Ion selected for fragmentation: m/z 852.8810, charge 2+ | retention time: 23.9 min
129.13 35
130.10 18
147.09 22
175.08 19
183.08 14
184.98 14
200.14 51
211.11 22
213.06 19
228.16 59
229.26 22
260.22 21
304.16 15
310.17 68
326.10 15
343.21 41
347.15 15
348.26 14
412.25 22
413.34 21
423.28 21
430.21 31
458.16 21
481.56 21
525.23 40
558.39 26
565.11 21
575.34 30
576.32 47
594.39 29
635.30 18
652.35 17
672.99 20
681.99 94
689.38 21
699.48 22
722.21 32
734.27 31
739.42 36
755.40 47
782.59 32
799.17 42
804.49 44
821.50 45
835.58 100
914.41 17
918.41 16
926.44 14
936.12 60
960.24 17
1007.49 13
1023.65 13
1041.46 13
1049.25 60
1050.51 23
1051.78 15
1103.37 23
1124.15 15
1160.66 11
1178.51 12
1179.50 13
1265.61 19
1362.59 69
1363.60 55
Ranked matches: {"NLDPSEDEASGNESIK": "99%"}
Mass error: -0.7 ppm | Share of listed intensity explained: 42% | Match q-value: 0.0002 | Protein: Centromere protein U (Cenpu, Q8C4M7) | Species: Mus musculus | Observed mass: 1703.747 Da
Matched peaks:
129.13 → y1-H2O
147.09 → y1
200.14 → a2
211.11 → b2-NH3
228.16 → b2
260.22 → y2
326.10 → b3-NH3
343.21 → b3
347.15 → y3
412.25 → a4
423.28 → b4-NH3
458.16 → y4-H2O
525.23 → y10^2
672.99 → y13-H2O^2
681.99 → y13^2
734.27 → y7
739.42 → y14^2
1041.46 → b10-NH3
1049.25 → y10
1178.51 → y11
1265.61 → y12
1362.59 → y13
1363.60 → y13 M+1

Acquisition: Derived from Mus musculus. Recorded for this sample: strain: TX1072 female embryonic stem cell line or derived clone; material: embryonic stem cell nuclear extract; extract: anti-FLAG immunoprecipitation, on-bead digest. The proteins underwent trypsin digestion. The mass spectrometer used was Orbitrap Fusion, with HCD as the fragmentation method. Low-resolution MS/MS; allow 0.5 m/z on fragment masses.